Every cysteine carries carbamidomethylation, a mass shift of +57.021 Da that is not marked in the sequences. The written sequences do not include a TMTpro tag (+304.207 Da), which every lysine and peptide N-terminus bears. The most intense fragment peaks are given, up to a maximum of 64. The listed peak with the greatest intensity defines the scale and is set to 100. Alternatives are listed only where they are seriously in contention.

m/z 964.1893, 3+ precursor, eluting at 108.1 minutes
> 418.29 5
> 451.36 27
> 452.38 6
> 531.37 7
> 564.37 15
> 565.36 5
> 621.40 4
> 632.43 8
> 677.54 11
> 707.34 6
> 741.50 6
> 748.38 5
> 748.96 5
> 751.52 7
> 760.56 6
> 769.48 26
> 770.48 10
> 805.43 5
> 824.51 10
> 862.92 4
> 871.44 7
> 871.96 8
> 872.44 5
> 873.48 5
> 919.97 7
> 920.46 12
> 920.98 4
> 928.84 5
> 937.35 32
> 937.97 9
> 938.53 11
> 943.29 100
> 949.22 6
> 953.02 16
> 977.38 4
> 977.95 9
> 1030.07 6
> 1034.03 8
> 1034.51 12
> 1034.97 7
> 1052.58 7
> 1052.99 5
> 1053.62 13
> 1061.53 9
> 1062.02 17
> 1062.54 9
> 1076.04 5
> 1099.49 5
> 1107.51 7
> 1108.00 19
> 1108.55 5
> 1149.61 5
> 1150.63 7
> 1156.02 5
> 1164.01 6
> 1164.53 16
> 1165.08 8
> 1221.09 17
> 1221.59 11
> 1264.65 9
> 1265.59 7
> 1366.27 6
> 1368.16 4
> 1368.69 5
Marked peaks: y1+ +K at 451.36; y2+ +I at 564.37; y3+ +L at 677.54; y4+ +M[+15.9949] at 824.51; y5+ +I at 937.35; y6+ +D at 1052.58; y16++ at 1062.02; b1+ +I at 418.29; b2+ +I at 531.37; b3+ +T at 632.43; b4+ +H at 769.48; b8++ at 621.40; b12++ at 805.43; b13++ +D at 862.92; b14++ +N at 920.46; b15++ +D at 977.95; b16++ +I at 1034.51; b17++ +M[+15.9949] at 1108.00; b18++ +L at 1164.53; b19++ +I at 1221.09; y7-NH3+ at 1149.61; y8-NH3+ at 1264.65; b4-H2O+ at 751.52; a4+ at 741.50; y1+ M+1 at 452.38; y2+ M+1 at 565.36; b4+ M+1 at 770.48; y8-NH3+ M+1 at 1265.59
Hits:
#1 IITHPNFNGN[-17.0265]TLDNDIM[+15.9949]LIK (prob. 50%)
#2 IITHPNFNGNTLDN[-17.0265]DIM[+15.9949]LIK (prob. 15%)
#3 other (prob. 35%)
Too few site-determining ions to place the modification firmly.

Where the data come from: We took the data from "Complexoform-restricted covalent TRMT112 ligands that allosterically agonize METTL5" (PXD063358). Species: Homo sapiens. The sample: strain: Ramos; material: cells; extract: streptavidin enrichment of probe-labelled proteins (protein-directed ABPP); method: TMT multiplex, MS3, Orbitrap; multiplexed conditions: DMSO or competitors FWG-1A, FWG-1B, FWG-2A, FWG-2B (50 µM, 3 h) followed by alkyne probes FWG-3A, FWG-3B, FWG-4A, FWG-4B (10 µM, 1 h); fraction: 08. Enzyme used for proteolysis: trypsin. Peptides were fragmented with CID. Expect fragment mass errors of up to 0.5 m/z.